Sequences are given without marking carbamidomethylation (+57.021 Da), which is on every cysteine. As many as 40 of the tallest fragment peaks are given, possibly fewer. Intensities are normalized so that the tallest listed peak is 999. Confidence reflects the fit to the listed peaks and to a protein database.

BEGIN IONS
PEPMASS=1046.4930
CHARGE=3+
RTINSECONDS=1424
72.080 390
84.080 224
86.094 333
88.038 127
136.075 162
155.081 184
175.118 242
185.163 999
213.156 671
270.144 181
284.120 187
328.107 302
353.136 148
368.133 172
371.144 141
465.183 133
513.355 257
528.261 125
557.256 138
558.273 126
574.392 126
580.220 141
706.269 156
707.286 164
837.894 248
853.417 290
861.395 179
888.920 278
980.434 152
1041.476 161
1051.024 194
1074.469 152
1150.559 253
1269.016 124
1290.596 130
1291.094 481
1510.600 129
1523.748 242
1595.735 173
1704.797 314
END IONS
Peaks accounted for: {"y1": 175.12, "y4": 513.36, "y22²⁺": 1290.60, "b2": 213.16, "b5": 558.27, "a2": 185.16, "internal DPA": 284.12, "immonium V": 72.08, "immonium K-NH3": 84.08, "immonium L/I": 86.09, "immonium D": 88.04, "immonium Y": 136.08}
Proposed sequence: VIETDPAEYCVVAPDTEIFCEGEPIKR, 60%

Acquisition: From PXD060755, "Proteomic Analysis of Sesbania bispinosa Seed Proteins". Seeds ground, Tris-HCl extraction, ammonium sulfate precipitation (30/60/90%), SDS-PAGE, in-gel carbamidomethylation and trypsin digestion; nano-LC chip C8 reversed phase, positive mode DDA on Agilent 6540 Q-TOF. Conditions of this sample: organism: Sesbania bispinosa; material: seed; extract: Tris-HCl buffer extract, ammonium sulfate precipitated, SDS-PAGE in-gel tryptic digest. enzyme=trypsin. Acquisition was done on 6540 Q-TOF LC/MS.